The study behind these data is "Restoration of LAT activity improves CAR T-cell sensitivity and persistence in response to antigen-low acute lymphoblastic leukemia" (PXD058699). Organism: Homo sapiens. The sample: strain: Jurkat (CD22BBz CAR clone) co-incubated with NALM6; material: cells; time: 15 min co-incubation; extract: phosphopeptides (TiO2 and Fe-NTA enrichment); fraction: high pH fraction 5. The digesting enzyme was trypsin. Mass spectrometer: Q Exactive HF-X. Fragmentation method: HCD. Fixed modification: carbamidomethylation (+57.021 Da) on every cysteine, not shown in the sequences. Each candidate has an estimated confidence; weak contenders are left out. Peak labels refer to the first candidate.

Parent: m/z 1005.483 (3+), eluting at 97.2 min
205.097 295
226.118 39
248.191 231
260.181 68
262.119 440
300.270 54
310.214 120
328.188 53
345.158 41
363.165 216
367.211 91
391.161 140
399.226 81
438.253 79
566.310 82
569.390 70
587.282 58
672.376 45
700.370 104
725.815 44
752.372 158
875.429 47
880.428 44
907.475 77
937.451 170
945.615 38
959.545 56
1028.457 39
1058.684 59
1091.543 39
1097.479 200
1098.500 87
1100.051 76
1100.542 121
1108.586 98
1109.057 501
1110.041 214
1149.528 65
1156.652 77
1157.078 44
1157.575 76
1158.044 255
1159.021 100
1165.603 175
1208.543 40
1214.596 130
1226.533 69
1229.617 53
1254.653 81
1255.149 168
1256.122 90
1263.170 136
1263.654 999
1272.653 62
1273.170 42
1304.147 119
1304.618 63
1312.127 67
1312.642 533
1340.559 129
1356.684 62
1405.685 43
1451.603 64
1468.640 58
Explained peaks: 367.21 = y(3) | 438.25 = y(4) | 566.31 = y(5) | 752.37 = y(7) | 880.43 = y(8) | 937.45 = y(9) | 1097.48 = y(10) | 1226.53 = y(11) | 1340.56 = y(12) | 1468.64 = y(13) | 1028.46 = y(18)(2+) | 1158.04 = y(20)(2+) | 1214.60 = y(21)(2+) | 1312.64 = y(23)(2+) | 1405.69 = y(25)(2+) | 205.10 = b(2) | 262.12 = b(3) | 391.16 = b(4) | 587.28 = b(6) | 700.37 = b(7) | 959.55 = b(9) | 1451.60 = y(13)-NH3 | 725.82 = y(13)-H2O(2+) | 1109.06 = y(20)-H3PO4(2+) | 1149.53 = y(20)-NH3(2+) | 1165.60 = y(21)-H3PO4(2+) | 1263.65 = y(23)-H3PO4(2+) | 1304.15 = y(23)-NH3(2+) | 1356.68 = y(25)-H3PO4(2+) | 363.17 = a(4) | 672.38 = a(7) | 260.18 = int(PR(+6)) | 310.21 = int(PVL) | 569.39 = int(PVLPR(+6))
Best hit: GFGEPVLPR(+6)PPS(ph)LIQNECGQGEQASEK(+4) [0.99]
Modifications: a heavy SILAC label on R9, phosphorylation on S12 and a SILAC label on K27
Calculated mass: 3013.4250 Da
Explained intensity: 70%
Backbone bonds with an ion: 16 of 26
From protein: BRCA1-A complex subunit RAP80 (UIMC1, Q96RL1)
Location: 319-345
Protein's organism: Homo sapiens
Neutral mass: 3013.427 Da